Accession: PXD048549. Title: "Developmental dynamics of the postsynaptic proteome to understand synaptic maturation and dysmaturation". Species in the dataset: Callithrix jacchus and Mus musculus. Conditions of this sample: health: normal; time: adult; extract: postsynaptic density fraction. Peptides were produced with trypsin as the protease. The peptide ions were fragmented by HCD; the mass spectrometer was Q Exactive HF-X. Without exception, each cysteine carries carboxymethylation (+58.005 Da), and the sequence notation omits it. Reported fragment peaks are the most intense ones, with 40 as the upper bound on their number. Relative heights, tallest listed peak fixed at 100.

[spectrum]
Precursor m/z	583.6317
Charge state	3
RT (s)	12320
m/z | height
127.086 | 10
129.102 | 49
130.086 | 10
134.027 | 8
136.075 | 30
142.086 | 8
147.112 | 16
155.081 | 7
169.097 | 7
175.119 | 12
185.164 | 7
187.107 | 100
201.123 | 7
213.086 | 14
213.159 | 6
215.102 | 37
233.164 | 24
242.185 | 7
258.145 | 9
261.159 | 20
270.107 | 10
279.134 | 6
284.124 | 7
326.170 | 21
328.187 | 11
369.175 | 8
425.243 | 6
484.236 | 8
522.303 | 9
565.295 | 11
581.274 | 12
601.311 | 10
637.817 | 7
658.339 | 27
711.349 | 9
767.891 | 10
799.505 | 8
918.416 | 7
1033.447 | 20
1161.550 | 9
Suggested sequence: DVLFLKDCVGPEVEK (high)
Modifications: only the fixed ones | Elemental formula: C78H125N17O26S | Precursor mass error: +1.7 ppm | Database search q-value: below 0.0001 | Protein match: Phosphoglycerate kinase (PGK1, U3DA31) | Position in protein: 92-106 | Species: Callithrix jacchus | Order not shown by the fragments: D1-V2, C8-V9, P11-E14
Peak annotations: 127.086 (GP-28 internal), 129.102 (y1-18), 130.086 (y1-17), 147.112 (y1), 155.081 (GP internal), 185.164 (VL-28 internal), 187.107 (a2), 213.159 (VL internal), 215.102 (b2), 233.164 (LF-28 internal), 242.185 (LK internal), 258.145 (y2-18), 261.159 (LF internal), 284.124 (GPE internal), 326.170 (PEV internal), 328.187 (b3), 581.274 (y10^2), 601.311 (y5), 637.817 (y11^2), 658.339 (y6), 711.349 (y12^2), 767.891 (y13^2), 918.416 (y8), 1033.447 (y9), 1161.550 (y10)